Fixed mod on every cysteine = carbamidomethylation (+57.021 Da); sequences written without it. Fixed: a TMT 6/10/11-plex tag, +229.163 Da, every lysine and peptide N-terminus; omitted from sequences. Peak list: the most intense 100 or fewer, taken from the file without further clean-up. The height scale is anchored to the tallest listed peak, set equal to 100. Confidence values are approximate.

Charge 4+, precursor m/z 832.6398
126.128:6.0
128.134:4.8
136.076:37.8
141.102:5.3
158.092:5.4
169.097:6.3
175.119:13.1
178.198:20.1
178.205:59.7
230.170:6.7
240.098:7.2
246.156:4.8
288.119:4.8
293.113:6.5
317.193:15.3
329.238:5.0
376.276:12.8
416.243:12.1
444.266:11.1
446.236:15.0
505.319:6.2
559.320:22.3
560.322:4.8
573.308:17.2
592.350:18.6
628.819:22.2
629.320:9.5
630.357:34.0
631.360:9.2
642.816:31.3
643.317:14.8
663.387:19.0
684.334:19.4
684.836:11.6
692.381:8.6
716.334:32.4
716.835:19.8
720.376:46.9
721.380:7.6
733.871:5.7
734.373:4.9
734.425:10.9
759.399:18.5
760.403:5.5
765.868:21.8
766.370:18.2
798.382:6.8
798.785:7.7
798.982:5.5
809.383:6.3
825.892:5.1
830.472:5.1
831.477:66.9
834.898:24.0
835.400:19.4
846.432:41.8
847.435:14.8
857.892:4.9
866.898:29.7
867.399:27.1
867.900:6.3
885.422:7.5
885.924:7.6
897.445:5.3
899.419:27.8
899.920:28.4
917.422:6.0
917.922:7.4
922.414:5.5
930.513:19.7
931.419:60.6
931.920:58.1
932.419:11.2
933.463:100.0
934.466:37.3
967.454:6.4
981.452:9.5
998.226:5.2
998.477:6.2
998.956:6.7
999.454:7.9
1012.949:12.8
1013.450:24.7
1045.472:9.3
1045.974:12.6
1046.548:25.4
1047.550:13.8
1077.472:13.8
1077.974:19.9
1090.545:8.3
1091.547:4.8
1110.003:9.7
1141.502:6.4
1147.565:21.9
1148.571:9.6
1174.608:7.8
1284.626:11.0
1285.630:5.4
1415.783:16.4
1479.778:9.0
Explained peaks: 175.119 is y1+; 246.156 is y2+; 317.193 is y3+; 446.236 is y4+; 559.320 is y5+; 630.357 is y6+; 759.399 is y7+; 846.432 is y8+; 933.463 is y9+; 1046.548 is y10+; 1174.608 is y11+; 798.382 is y14++; 899.419 is y16++; 329.238 is b1+; 444.266 is b2+; 573.308 is b3+; 720.376 is b4+; 930.513 is b6+; 1090.545 is b7+; 1147.565 is b8+; 1284.626 is b9+; 642.816 is b9++; 716.334 is b10++; 765.868 is b11++; 809.383 is b12++; 866.898 is b13++; 931.419 is b14++; 1012.949 is b15++; 1077.472 is b16++; 1141.502 is b17++; 158.092 is y1-NH3+; 1013.450 is y18-H2O++; 857.892 is b13-H2O++; 922.414 is b14-H2O++; 692.381 is a4+; 288.119 is int. SEA; 293.113 is int. EY; 136.076 is immonium Y; 230.170 is whole tag; 126.128 is reporter; 128.134 is reporter; 560.322 is y5+ isotope; 631.360 is y6+ isotope; 643.317 is b9++ isotope; 716.835 is b10++ isotope; 721.380 is b4+ isotope; 760.403 is y7+ isotope; 766.370 is b11++ isotope; 847.435 is y8+ isotope; 867.399 is b13++ isotope; 867.900 is b13++ 2nd isotope; 899.920 is y16++ isotope; 931.920 is b14++ isotope; 932.419 is b14++ 2nd isotope; 934.466 is y9+ isotope; 1047.550 is y10+ isotope; 1077.974 is b16++ isotope; 1091.547 is b7+ isotope; 1148.571 is b8+ isotope; 1285.630 is b9+ isotope
Best match: VDEFPLCGHM[Oxidation]VSDEYEQLSSEALEAAR
Chance of being right: 0.99
Chemical formula: C139[13C]4H220N35[15N]O51S2; Calculated monoisotopic mass: 3326.5274 Da; Precursor error: +0.8 ppm; Share of listed intensity explained: 68%; Bond coverage: 25 of 26; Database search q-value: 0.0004; Precursor neutral mass: 3326.530 Da

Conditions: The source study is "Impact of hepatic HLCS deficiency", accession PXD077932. Species of origin: Mus musculus. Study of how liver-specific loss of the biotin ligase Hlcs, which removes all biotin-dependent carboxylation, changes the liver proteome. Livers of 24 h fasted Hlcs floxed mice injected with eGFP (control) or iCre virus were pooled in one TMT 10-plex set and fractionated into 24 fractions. Experimental condition: run type: fraction series; material: liver; genotype: Hlcs floxed; time: 24 h fasted; tmt mix: eGFP-injected control and iCre-injected Hlcs liver knockout; fraction: 19. The proteins were cleaved with trypsin. Recorded with HCD fragmentation (instrument: Orbitrap Fusion Lumos).